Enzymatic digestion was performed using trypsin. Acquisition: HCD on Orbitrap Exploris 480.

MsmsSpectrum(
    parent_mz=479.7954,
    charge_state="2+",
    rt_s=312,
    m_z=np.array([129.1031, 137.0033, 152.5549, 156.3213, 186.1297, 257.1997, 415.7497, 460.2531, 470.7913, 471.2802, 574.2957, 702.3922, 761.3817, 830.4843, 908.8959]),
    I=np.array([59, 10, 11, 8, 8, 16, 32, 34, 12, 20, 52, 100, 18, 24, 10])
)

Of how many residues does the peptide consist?
Its length is 8 residues.

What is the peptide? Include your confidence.
KKKNPTSR
Estimated probability: 99%

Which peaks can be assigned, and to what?
460.2531: y4, 574.2957: y5 +N, 702.3922: y6 +K, 830.4843: y7 +K, 415.7497: y7 2+, 257.1997: b2 +KK, 470.7913: precursor-H2O 2+, 471.2802: precursor-NH3 2+

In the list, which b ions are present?
b2.

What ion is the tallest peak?
Assignment for m/z 702.3922: y6, i.e. the last 6 residues (KNPTSR), charge 1+.